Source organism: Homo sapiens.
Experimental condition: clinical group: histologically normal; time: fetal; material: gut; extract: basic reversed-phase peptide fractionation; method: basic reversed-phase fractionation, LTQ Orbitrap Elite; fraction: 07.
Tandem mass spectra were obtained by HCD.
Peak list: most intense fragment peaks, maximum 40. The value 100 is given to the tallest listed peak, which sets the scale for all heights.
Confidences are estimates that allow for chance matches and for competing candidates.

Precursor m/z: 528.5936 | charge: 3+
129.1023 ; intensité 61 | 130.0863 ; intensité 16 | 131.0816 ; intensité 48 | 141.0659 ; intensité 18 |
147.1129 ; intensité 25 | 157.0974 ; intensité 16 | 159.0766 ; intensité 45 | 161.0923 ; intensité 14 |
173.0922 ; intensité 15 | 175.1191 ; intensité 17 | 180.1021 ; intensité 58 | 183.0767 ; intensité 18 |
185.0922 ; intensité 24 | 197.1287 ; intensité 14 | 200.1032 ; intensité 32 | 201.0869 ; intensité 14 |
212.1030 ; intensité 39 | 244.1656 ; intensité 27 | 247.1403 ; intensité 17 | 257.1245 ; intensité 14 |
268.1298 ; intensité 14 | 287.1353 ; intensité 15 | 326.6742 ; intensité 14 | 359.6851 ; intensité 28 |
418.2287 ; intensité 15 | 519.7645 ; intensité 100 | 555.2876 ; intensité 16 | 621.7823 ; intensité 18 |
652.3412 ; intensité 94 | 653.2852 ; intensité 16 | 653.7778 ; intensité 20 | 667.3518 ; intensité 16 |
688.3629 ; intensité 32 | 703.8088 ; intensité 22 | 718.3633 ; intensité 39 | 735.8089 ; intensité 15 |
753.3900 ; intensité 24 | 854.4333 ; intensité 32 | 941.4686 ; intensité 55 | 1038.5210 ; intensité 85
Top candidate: ASAQSTPSTTPHSSPK
Conf.: secure
PTMs: none
Monoisotopic mass: 1582.7587 Da
Precursor error: +0.2 ppm
Backbone bonds with an ion: 10 of 15
From protein: Putative monooxygenase p33MONOX (KIAA1191, Q96A73)
Residues: 170-185
Taxon: Homo sapiens
Precursor neutral mass: 1582.759 Da
Residues the ladder does not order: A1-S2, A3-T6
Fragment matches:
129.1023 ; intensité 61 = y1-H2O | 130.0863 ; intensité 16 = y1-NH3 | 131.0816 ; intensité 48 = a2 | 141.0659 ; intensité 18 = b2-H2O |
147.1129 ; intensité 25 = y1 | 157.0974 ; intensité 16 = y3-H2O 2+ | 159.0766 ; intensité 45 = b2 | 161.0923 ; intensité 14 = ? |
173.0922 ; intensité 15 = ? | 175.1191 ; intensité 17 = ? | 180.1021 ; intensité 58 = ? | 183.0767 ; intensité 18 = ? |
185.0922 ; intensité 24 = int(PS) | 197.1287 ; intensité 14 = ? | 200.1032 ; intensité 32 = int(AQ) | 201.0869 ; intensité 14 = ? |
212.1030 ; intensité 39 = b3-H2O | 244.1656 ; intensité 27 = y2 | 247.1403 ; intensité 17 = ? | 257.1245 ; intensité 14 = ? |
268.1298 ; intensité 14 = ? | 287.1353 ; intensité 15 = int(SAQ) | 326.6742 ; intensité 14 = y6 2+ | 359.6851 ; intensité 28 = ? |
418.2287 ; intensité 15 = y4 | 519.7645 ; intensité 100 = y10 2+ | 555.2876 ; intensité 16 = y5 | 621.7823 ; intensité 18 = ? |
652.3412 ; intensité 94 = y6 | 653.2852 ; intensité 16 = ? | 653.7778 ; intensité 20 = ? | 667.3518 ; intensité 16 = ? |
688.3629 ; intensité 32 = ? | 703.8088 ; intensité 22 = ? | 718.3633 ; intensité 39 = ? | 735.8089 ; intensité 15 = ? |
753.3900 ; intensité 24 = y7 | 854.4333 ; intensité 32 = y8 | 941.4686 ; intensité 55 = y9 | 1038.5210 ; intensité 85 = y10